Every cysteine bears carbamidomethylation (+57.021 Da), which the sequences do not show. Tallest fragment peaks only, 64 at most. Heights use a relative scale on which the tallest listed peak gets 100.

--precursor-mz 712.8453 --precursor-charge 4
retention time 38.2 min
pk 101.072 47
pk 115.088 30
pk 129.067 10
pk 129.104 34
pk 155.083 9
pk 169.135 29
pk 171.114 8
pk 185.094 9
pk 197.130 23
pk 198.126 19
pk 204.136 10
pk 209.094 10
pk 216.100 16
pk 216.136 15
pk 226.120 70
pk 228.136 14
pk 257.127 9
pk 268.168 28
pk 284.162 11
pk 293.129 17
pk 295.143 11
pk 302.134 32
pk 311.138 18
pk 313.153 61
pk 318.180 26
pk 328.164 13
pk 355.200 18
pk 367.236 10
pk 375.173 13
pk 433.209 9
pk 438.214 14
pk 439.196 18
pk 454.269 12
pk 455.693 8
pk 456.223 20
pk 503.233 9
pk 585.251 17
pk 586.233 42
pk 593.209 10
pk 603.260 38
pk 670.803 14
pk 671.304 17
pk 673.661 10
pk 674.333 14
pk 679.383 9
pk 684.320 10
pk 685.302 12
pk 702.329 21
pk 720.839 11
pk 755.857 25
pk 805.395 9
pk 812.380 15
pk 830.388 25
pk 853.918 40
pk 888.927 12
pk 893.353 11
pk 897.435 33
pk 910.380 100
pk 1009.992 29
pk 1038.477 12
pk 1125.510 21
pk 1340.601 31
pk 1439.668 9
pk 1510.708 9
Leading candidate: QAQQM[Oxidation]VQPQSPVAVSQSKPGCYDNGK (prob. 99%)
Modified residues: oxidation on M5; Elemental formula: C118H190N36O42S2; Calculated monoisotopic mass: 2847.3280 Da; Precursor error: +8.5 ppm; Explained intensity: 91%; Backbone bonds with an ion: 17 of 25; Protein: Fibronectin (FN1, P02751); Precursor neutral mass: 2847.352 Da
Fragment annotation: y8 = 910.38, int QP = 226.12, int PQS = 313.15, a1 = 101.07, b5-NH3 = 586.23, y16^2+ = 853.92, b5 = 603.26, y1-H2O = 129.10, y17^2+ = 897.44, y12 = 1340.60, y19^2+ = 1009.99, int PV-CO = 169.14, int PVA = 268.17, y3 = 318.18, y14^2+ = 755.86, b7 = 830.39, int PV = 197.13, b6 = 702.33, y10 = 1125.51, b4 = 456.22, int QP-CO = 198.13, int SPVA = 355.20, b3-NH3 = 311.14, b4-NH3 = 439.20, b5-H2O = 585.25, y12^2+ isotope = 671.30, int QS = 216.10, int SK = 216.14, b7-H2O = 812.38, y12^2+ = 670.80, b4-H2O = 438.21, int VQ = 228.14, a6 = 674.33, b3 = 328.16, int QM[Oxidation]V = 375.17, int PVAVS = 454.27, b6-NH3 = 685.30, y17-NH3^2+ = 888.93, y9 = 1038.48, y8-NH3 = 893.35, int SPV = 284.16, int PQS-H2O = 295.14, b6-H2O = 684.32, y2 = 204.14, int PGCYD = 593.21, int PVAV = 367.24, y19^3+ = 673.66, int QQM[Oxidation]V = 503.23, int PG = 155.08, y14 = 1510.71, y13 = 1439.67, y4 = 433.21, int QQ = 257.13, int SP = 185.09, y15^2+ = 805.40, y8^2+ = 455.69, int VA = 171.11

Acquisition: The specimen is from Homo sapiens. Cell-derived extracellular matrix decellularized, digested and analysed by multidimensional LC-MS/MS on a Q Exactive, with TMT 6-plex/7-plex isobaric labelling for quantitation. Conditions of this sample: material: cell-derived extracellular matrix. The peptides come from proteins digested with trypsin. Fragmentation used: HCD.